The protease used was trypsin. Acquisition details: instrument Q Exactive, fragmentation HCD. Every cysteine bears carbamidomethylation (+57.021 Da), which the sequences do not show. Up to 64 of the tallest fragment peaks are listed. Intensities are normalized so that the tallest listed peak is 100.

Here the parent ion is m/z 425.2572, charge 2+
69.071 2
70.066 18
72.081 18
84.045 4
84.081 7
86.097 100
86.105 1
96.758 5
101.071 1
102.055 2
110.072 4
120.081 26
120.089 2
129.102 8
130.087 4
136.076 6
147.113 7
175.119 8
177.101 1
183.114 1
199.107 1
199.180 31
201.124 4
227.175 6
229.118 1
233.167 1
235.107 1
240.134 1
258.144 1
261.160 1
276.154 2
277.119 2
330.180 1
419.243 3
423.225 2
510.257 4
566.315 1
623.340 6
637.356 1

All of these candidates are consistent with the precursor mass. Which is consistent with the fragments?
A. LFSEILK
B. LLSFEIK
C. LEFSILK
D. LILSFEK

Answer: D

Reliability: strong
Runners-up: LLISFEK - very weak
Explained peaks, assuming the first:
- 84.045: immonium E-18
- 84.081: immonium K-17
- 86.097: immonium L/I
- 102.055: immonium E
- 120.081: immonium F
- 129.102: y1-18
- 130.087: y1-17
- 147.113: y1
- 183.114: int(LS-18)
- 199.180: a2
- 201.124: int(LS)
- 227.175: b2
- 235.107: int(SF)
- 258.144: y2-18
- 276.154: y2
- 277.119: int(FE)
- 423.225: y3
- 510.257: y4
- 623.340: y5